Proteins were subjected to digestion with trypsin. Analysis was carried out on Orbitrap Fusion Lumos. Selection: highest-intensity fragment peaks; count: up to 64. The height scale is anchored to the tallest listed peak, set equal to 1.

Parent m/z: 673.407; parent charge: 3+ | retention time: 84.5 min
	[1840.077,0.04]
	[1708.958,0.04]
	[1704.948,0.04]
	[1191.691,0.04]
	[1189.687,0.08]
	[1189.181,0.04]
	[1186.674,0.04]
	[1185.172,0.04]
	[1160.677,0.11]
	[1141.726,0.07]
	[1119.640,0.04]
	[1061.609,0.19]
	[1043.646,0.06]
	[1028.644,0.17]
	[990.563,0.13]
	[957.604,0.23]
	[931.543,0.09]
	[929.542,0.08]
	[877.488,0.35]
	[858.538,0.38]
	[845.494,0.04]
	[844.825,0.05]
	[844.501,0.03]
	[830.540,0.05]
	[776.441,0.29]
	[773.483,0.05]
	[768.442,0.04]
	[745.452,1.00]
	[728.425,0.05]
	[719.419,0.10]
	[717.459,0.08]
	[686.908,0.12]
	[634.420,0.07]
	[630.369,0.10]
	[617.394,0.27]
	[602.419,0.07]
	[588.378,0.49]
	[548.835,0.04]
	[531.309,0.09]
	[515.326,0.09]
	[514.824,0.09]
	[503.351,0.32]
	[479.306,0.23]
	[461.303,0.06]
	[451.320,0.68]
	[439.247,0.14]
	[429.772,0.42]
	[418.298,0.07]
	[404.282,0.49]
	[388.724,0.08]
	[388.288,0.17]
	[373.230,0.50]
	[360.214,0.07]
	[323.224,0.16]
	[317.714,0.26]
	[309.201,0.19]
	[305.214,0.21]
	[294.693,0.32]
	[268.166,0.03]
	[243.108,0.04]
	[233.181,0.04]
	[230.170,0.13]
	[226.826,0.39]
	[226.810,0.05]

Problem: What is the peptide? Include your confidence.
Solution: (+304.21)-VVNQLVALTGMHK(+304.21)
Reliability: firm
Other possibilities: n/a

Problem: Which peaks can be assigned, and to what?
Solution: 243.11 is int(NQ); 294.69 is y2 2+; 305.21 is intact tag; 360.21 is y3 2+; 388.72 is y4 2+; 404.28 is b1; 439.25 is y5 2+; 451.32 is y1; 503.35 is b2; 531.31 is y7 2+; 588.38 is y2; 617.39 is b3; 717.46 is a4; 719.42 is y3; 728.43 is b4-NH3; 745.45 is b4; 776.44 is y4; 830.54 is a5; 858.54 is b5; 877.49 is y5; 957.60 is b6; 990.56 is y6; 1028.64 is b7; 1061.61 is y7; 1141.73 is b8; 1160.68 is y8